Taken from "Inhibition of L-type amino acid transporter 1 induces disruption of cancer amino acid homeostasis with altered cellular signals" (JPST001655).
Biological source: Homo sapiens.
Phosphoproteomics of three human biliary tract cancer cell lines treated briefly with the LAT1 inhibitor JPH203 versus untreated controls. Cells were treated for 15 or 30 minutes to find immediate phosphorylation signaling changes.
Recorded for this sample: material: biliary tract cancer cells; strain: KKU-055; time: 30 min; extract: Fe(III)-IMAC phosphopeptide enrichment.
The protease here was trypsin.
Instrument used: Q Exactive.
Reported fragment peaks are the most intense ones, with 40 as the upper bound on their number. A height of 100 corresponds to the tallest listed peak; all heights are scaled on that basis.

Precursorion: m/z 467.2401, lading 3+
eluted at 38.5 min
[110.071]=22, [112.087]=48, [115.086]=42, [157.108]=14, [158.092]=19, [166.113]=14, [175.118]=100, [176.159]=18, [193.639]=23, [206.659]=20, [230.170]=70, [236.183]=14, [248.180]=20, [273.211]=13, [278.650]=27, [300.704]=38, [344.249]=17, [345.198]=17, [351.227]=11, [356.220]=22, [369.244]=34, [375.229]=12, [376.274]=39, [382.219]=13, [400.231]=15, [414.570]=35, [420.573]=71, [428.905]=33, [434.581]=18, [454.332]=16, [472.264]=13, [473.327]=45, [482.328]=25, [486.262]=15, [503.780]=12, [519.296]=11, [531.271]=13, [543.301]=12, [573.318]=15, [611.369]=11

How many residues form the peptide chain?
8 residues long.

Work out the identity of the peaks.
y1 = 175.12 | y2 2+ = 166.11 | b1 2+ = 193.64 | y1-H2O = 157.11 | y1-NH3 = 158.09 | b2-NH3 = 482.33 | b3-NH3 = 611.37 | b4-H3PO4 2+ = 356.22 | b6-H3PO4 2+ = 486.26 | p-H3PO4 3+ = 434.58 | immonium R-NH3 = 112.09 | cleaved tag = 230.17

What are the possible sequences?
[TMT6plex]-RLET[Phospho]MERR (99%)

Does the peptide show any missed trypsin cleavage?
Cleavage was missed after R1 and R7, for a total of 2.

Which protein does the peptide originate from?
Isoform 4 of Citron Rho-interacting kinase (CIT, O14578-4), residues 706 to 713.